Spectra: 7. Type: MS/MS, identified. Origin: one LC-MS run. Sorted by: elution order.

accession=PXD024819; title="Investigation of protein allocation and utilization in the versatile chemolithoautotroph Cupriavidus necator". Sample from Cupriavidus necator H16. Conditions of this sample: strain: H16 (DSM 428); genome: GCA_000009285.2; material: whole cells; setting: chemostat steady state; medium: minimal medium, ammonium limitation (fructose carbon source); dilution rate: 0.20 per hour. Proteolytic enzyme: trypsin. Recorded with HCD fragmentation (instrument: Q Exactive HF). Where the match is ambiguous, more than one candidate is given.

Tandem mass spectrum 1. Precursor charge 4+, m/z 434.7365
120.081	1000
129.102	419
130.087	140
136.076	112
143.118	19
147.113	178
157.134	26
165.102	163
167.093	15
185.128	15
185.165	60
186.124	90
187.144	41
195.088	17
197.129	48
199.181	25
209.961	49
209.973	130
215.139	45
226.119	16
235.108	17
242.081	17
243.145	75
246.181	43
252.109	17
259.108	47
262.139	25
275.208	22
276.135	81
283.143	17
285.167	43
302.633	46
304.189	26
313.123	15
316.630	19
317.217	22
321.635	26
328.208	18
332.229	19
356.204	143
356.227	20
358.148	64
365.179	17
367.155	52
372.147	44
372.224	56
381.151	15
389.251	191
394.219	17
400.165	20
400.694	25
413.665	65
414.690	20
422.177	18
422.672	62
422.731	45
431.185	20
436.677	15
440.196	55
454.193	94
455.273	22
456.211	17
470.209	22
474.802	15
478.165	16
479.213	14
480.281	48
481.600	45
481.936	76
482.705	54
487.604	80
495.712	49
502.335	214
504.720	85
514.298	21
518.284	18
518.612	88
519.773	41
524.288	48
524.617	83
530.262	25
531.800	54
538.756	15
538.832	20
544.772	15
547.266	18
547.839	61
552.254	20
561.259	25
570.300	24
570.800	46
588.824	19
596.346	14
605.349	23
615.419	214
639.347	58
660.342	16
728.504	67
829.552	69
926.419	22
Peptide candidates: {"FQGGHN[+0.9840]AGHTLIIGGKK": "very strong"}
Mods: deamidation on N6 | Molecular formula: C77H122N24O22 | Theoretical neutral mass: 1734.9166 Da | Precursor mass error: +0.2 ppm | Taxon: Cupriavidus necator | Order taken from the database: F1-Q2, G3-H5, A7-H9
Identified fragments: y1 at 147.113, y2 at 275.208, y3 at 332.229, y4 at 389.251, y5 at 502.335, y6 at 615.419, y7 at 728.504, y8 at 829.552, y11^2 at 547.839, y12^2 at 605.349, y15^3 at 487.604, b2 at 276.135, b6^2 at 321.635, b9^2 at 454.193, b10^2 at 504.720, b11^2 at 561.259, y1-H2O at 129.102, y1-NH3 at 130.087, y4-NH3 at 372.224, y9-H2O^2 at 474.802, y11-H2O^2 at 538.832, y12-H2O^2 at 596.346, b2-NH3 at 259.108, b6-NH3^2 at 313.123, b10-H2O^2 at 495.712, b11-H2O^2 at 552.254, GH-CO internal at 167.093, GK internal at 186.124, TL-CO internal at 187.144, GH internal at 195.088, TL-H2O internal at 197.129, TL internal at 215.139, GGK internal at 243.145, GGH internal at 252.109, IGGK internal at 356.227, GHN[+0.9840]A internal at 381.151, imm(F) at 120.081

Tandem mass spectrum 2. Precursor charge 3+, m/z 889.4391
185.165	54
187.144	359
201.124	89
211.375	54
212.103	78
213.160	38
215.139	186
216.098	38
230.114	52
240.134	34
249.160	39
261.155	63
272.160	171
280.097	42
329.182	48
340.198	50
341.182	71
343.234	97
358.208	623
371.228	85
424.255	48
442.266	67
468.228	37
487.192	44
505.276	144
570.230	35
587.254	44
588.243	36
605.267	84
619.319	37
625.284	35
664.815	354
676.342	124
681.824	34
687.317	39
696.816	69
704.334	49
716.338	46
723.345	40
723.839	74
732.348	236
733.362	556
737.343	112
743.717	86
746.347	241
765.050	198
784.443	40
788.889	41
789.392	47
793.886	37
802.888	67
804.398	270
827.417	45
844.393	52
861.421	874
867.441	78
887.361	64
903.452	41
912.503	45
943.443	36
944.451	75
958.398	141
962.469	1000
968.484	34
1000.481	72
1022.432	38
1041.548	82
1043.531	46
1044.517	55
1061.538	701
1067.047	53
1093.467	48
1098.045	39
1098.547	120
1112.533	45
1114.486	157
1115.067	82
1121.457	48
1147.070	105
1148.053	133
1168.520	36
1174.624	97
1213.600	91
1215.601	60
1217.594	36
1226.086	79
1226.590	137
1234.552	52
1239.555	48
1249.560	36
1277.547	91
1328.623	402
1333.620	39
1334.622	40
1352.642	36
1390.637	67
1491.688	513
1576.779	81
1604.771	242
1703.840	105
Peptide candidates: {"TLGVAWRQEGDDYIVTGAGGNFPNK isolated at M+1": "very strong"}
Mods: none | Molecular formula: C118H177N33O38 | Theoretical neutral mass: 2664.2932 Da | Taxon: Cupriavidus necator | Order taken from the database: T1-L2, W6-R7, G10-D11, N24-K25
Identified fragments: y2 at 261.155, y3 at 358.208, y4 at 505.276, y5 at 619.319, y6 at 676.342, y7 at 733.362, y8 at 804.398, y9 at 861.421, y10 at 962.469, y11 at 1061.538, y12 at 1174.624, y20^2 at 1112.533, y21^2 at 1148.053, y23^2 at 1226.086, b2 at 215.139, b3 at 272.160, b4 at 371.228, b5 at 442.266, b7 at 784.443, b8 at 912.503, b9 at 1041.548, b11 at 1213.600, b12 at 1328.623, b12^2 at 664.815, b13 at 1491.688, b13^2 at 746.347, b14 at 1604.771, b14^2 at 802.888, b15 at 1703.840, y3-H2O at 340.198, y3-NH3 at 341.182, y7-NH3 at 716.338, y9-NH3 at 844.393, y10-H2O at 944.451, y11-H2O at 1043.531, y11-NH3 at 1044.517, b5-H2O at 424.255, b13-H2O^2 at 737.343, b14-H2O^2 at 793.886, a2 at 187.144, a4 at 343.234, a14 at 1576.779, IV-CO internal at 185.165, VT internal at 201.124, PN internal at 212.103, IV internal at 213.160, TGA internal at 230.114, VTGA internal at 329.182, y23^2+i at 1226.590

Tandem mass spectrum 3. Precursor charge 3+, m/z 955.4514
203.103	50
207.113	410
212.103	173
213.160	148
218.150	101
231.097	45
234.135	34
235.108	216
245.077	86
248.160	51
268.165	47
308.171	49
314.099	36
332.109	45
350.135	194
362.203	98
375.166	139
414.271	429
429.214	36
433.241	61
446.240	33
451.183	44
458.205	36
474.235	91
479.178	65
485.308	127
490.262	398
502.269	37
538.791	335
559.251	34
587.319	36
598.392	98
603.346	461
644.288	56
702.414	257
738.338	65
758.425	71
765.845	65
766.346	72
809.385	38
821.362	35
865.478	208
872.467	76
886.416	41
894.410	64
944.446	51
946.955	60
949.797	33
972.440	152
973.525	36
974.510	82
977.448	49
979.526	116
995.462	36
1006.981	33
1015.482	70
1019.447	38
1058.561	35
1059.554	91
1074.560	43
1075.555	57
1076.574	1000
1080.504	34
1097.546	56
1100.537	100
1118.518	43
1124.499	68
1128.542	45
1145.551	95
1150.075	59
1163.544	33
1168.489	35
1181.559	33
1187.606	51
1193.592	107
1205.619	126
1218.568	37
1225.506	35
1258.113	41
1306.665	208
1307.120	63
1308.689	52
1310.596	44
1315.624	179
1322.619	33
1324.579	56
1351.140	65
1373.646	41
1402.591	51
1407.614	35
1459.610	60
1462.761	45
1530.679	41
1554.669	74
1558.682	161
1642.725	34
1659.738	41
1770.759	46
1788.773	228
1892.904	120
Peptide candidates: {"YADESVGLHPW[+31.9898]DGVTEPNYVLGANTK": "strong"}
Mods: dioxidation on W11 | Molecular formula: C127H186N32O44 | Theoretical neutral mass: 2863.3301 Da | Precursor mass error: +0.8 ppm | Taxon: Cupriavidus necator | Order taken from the database: G7-L8, P10-W11, T25-K26
Identified fragments: y2 at 248.160, y3 at 362.203, y4 at 433.241, y5 at 490.262, y6 at 603.346, y7 at 702.414, y8 at 865.478, y9 at 979.526, y10 at 1076.574, y10^2 at 538.791, y11 at 1205.619, y12 at 1306.665, y14 at 1462.761, y17 at 1892.904, y17^2 at 946.955, y18^2 at 1015.482, y20^2 at 1100.537, y21^2 at 1150.075, y22^2 at 1193.592, y23^2 at 1258.113, y24^2 at 1315.624, y25^2 at 1351.140, b2 at 235.108, b3 at 350.135, b4 at 479.178, b9 at 972.440, b11^2 at 644.288, b12 at 1402.591, b13 at 1459.610, b14 at 1558.682, b15 at 1659.738, b16 at 1788.773, y10-H2O at 1058.561, y10-NH3 at 1059.554, y11-H2O at 1187.606, y24-NH3^2 at 1307.120, b15-H2O^2 at 821.362, b16-H2O at 1770.759, a2 at 207.113, a4 at 451.183, a9 at 944.446, a14 at 1530.679, TE-CO internal at 203.103, PN internal at 212.103, VL internal at 213.160, TE internal at 231.097, DE internal at 245.077, GLH internal at 308.171, DES-H2O internal at 314.099, DES internal at 332.109, PNY internal at 375.166, PNYV internal at 474.235, PNYVL internal at 587.319

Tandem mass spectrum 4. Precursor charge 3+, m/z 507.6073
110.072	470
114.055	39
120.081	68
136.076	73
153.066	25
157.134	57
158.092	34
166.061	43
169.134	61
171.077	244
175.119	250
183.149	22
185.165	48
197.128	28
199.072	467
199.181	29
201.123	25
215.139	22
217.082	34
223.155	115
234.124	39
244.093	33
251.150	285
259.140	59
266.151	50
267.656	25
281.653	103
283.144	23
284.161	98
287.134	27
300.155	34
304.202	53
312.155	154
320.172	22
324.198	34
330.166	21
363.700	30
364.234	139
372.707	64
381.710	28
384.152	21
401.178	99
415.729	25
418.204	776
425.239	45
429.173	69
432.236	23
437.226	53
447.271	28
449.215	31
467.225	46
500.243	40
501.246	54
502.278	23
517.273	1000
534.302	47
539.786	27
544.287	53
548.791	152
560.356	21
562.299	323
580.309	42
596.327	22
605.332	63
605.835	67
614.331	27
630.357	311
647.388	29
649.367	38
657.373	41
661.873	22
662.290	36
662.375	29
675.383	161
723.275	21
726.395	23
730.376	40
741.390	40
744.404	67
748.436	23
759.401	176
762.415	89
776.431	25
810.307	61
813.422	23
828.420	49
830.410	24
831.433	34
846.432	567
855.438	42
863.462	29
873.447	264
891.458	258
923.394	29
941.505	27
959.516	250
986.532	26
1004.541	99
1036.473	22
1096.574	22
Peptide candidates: {"[+26.0157]-DGLLHISEIVNER": "strong"}
Mods: an acetaldehyde adduct on the N-terminus | Theoretical neutral mass: 1519.7995 Da | Precursor mass error: +0.4 ppm | Taxon: Cupriavidus necator | Order taken from the database: D1-G2, N11-E12
Identified fragments: y1 at 175.119, y3 at 418.204, y4 at 517.273, y4^2 at 259.140, y5 at 630.357, y6 at 759.401, y7 at 846.432, y8 at 959.516, y9 at 1096.574, y9^2 at 548.791, y10^2 at 605.332, y11^2 at 661.873, b2 at 199.072, b3 at 312.155, b4 at 425.239, b5 at 562.299, b5^2 at 281.653, b6 at 675.383, b7 at 762.415, b7^2 at 381.710, b8 at 891.458, b9 at 1004.541, y1-NH3 at 158.092, y2-NH3 at 287.134, y3-NH3 at 401.178, y4-NH3 at 500.243, y6-H2O at 741.390, y7-H2O at 828.420, y8-H2O at 941.505, y9-H2O^2 at 539.786, y10-H2O^2 at 596.327, b5-H2O at 544.287, b6-H2O at 657.373, b7-H2O at 744.404, b7-H2O^2 at 372.707, b8-H2O at 873.447, b8-H2O^2 at 437.226, b9-H2O at 986.532, a1 at 114.055, a2 at 171.077, a3 at 284.161, a5 at 534.302, a6 at 647.388, a8 at 863.462, IS internal at 201.123, SE internal at 217.082, LH-CO internal at 223.155, NE internal at 244.093, LH internal at 251.150, ISE internal at 330.166, LLH internal at 364.234, HISE internal at 467.225, imm(H) at 110.072, y10^2+i at 605.835, y11^2+i at 662.375

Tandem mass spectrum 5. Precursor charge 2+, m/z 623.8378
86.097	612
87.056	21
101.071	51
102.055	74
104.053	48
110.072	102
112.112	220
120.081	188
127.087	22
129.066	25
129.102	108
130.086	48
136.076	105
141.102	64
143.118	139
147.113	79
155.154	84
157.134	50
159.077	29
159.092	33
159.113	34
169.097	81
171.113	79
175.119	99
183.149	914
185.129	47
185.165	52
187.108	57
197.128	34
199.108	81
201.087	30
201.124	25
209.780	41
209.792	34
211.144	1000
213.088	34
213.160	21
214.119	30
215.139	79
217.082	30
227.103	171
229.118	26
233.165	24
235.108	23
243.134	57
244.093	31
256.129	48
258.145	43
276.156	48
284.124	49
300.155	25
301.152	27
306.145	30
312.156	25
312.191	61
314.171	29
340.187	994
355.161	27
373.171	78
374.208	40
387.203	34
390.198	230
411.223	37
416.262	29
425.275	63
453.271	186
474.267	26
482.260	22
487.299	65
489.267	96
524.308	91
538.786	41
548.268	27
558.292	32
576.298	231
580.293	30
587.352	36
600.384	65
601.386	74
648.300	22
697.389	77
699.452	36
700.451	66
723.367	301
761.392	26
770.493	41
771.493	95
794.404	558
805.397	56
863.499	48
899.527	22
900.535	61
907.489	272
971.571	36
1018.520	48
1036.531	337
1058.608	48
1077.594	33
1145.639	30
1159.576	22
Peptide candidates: {"[+26.0157]-LAEIAFSVNEK": "strong"}
Mods: an acetaldehyde adduct on the N-terminus | Theoretical neutral mass: 1245.6605 Da | Precursor mass error: +0.4 ppm | Taxon: Cupriavidus necator | Order taken from the database: L1-A2
Identified fragments: y1 at 147.113, y2 at 276.156, y3 at 390.198, y4 at 489.267, y5 at 576.298, y6 at 723.367, y7 at 794.404, y8 at 907.489, y9 at 1036.531, b2 at 211.144, b3 at 340.187, b4 at 453.271, b5 at 524.308, y1-H2O at 129.102, y1-NH3 at 130.086, y2-H2O at 258.145, y3-NH3 at 373.171, y5-H2O at 558.292, y9-H2O at 1018.520, a1 at 112.112, a2 at 183.149, a3 at 312.191, a4 at 425.275, IA-CO internal at 157.134, SV-CO internal at 159.113, SV-H2O internal at 169.097, IA internal at 185.129, SV internal at 187.108, AE internal at 201.087, VN internal at 214.119, EI-CO internal at 215.139, FS internal at 235.108, EI internal at 243.134, NE internal at 244.093, SVN internal at 301.152, AFS internal at 306.145, AEI internal at 314.171, imm(L/I) at 86.097, imm(N) at 87.056, imm(E) at 102.055, imm(F) at 120.081

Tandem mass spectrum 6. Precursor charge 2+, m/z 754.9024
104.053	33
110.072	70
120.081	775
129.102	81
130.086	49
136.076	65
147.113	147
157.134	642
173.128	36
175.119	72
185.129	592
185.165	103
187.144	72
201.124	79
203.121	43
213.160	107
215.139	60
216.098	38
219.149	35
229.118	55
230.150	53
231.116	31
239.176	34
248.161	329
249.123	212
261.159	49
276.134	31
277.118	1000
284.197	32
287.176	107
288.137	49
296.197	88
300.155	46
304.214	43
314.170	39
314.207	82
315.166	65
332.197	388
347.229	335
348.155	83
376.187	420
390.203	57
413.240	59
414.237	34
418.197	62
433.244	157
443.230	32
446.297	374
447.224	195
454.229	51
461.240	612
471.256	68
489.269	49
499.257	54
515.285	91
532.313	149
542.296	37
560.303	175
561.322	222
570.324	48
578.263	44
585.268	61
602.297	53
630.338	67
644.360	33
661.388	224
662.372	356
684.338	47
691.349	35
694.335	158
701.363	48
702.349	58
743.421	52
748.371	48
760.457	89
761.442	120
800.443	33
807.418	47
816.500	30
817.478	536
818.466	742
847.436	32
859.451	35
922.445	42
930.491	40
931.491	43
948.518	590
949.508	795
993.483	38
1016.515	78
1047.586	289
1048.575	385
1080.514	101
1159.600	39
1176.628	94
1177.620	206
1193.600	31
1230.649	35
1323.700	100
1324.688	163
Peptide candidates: {"AIFEVMGVTN[+0.9840]VVTK": "very strong"}
Mods: deamidation on N10 | Molecular formula: C68H113N15O21S | Theoretical neutral mass: 1507.7956 Da | Precursor mass error: -3.6 ppm | Taxon: Cupriavidus necator | Order taken from the database: A1-I2
Identified fragments: y1 at 147.113, y2 at 248.161, y3 at 347.229, y4 at 446.297, y5 at 561.322, y6 at 662.372, y7 at 761.442, y8 at 818.466, y9 at 949.508, y10 at 1048.575, y11 at 1177.620, y12 at 1324.688, b2 at 185.129, b3 at 332.197, b4 at 461.240, b5 at 560.303, b6 at 691.349, b7 at 748.371, b8 at 847.436, y1-H2O at 129.102, y1-NH3 at 130.086, y2-H2O at 230.150, y6-H2O at 644.360, y9-H2O at 931.491, y11-H2O at 1159.600, b4-H2O at 443.230, b5-H2O at 542.296, a2 at 157.134, a4 at 433.244, a5 at 532.313, VT-CO internal at 173.128, VT internal at 201.124, VM-CO internal at 203.121, EV internal at 229.118, VM internal at 231.116, FE-CO internal at 249.123, IF internal at 261.159, FE internal at 277.118, VMG internal at 288.137, N[+0.9840]VV internal at 314.170, FEV internal at 376.187, IFE internal at 390.203, IFEV internal at 489.269, imm(M) at 104.053, imm(F) at 120.081

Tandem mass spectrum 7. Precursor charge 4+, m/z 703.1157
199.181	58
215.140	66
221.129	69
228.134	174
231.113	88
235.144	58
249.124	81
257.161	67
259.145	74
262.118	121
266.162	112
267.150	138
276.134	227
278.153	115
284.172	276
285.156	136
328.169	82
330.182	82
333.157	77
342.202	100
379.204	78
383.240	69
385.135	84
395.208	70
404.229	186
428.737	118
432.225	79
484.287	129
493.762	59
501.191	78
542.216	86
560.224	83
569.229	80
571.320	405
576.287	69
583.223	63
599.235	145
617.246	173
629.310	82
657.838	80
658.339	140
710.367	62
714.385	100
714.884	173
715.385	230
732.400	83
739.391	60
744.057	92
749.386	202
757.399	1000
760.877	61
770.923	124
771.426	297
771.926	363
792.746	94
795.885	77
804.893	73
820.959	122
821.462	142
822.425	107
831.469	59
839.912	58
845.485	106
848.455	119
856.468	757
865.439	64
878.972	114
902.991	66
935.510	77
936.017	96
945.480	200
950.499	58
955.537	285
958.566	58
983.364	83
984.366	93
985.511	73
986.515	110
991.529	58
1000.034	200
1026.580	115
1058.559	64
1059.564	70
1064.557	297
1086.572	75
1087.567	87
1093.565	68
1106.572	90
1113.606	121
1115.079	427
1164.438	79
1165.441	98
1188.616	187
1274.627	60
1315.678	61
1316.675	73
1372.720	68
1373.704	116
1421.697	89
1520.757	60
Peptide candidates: {"GVAGFFTEELLRN[+0.9840]GTTSAVVWSTVHK isolated at M+2": "strong"}
Mods: deamidation on N13 | Molecular formula: C127H195N33O39 | Theoretical neutral mass: 2806.4290 Da | Taxon: Cupriavidus necator | Order taken from the database: G1-A3, R12-N13, G14-T16, H25-K26
Identified fragments: y2 at 284.172, y3 at 383.240, y4 at 484.287, y5 at 571.320, y6 at 757.399, y6^2 at 379.204, y7 at 856.468, y7^2 at 428.737, y8 at 955.537, y9 at 1026.580, y10 at 1113.606, y13 at 1372.720, y15^2 at 822.425, y16^2 at 878.972, y17^2 at 935.510, y18^2 at 1000.034, y19^2 at 1064.557, y20^2 at 1115.079, y21^2 at 1188.616, y21^3 at 792.746, b3 at 228.134, b4 at 285.156, b5 at 432.225, y2-H2O at 266.162, y6-H2O at 739.391, y18-NH3^2 at 991.529, y20-NH3^2 at 1106.572, a4 at 257.161, a5 at 404.229, FT-CO internal at 221.129, FT-H2O internal at 231.113, FT internal at 249.124, AGF internal at 276.134, y17^2+i at 936.017